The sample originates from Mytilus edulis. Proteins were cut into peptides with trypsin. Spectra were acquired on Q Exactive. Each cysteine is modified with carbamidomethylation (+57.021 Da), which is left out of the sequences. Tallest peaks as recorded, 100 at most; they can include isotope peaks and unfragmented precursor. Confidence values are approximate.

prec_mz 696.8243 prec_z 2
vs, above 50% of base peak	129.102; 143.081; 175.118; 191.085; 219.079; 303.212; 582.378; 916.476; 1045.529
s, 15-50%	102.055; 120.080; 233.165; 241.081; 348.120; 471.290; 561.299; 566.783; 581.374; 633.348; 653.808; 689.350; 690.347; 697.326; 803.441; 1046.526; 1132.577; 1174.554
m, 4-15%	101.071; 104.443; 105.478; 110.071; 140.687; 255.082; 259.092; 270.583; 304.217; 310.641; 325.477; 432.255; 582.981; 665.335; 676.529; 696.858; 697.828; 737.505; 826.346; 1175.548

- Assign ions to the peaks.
  175.118,y1 +R
303.212,y2 +K
432.255,y3 +E
561.299,y4 +E
689.350,y5 +Q
916.476,y7 +NL
1045.529,y8 +E
1174.554,y9 +E
219.079,b2 +SM
348.120,b3 +E
191.085,a2
241.081,int EE-H2O
259.092,int EE
101.071,imm(Q)
102.055,imm(E)
304.217,y2 isotope
690.347,y5 isotope
1046.526,y8 isotope
1175.548,y9 isotope

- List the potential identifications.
  1. SMEENLQEEKR, probability 99%

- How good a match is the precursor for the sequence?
  The m/z should be 696.8248 in theory, so the error is -0.8 ppm.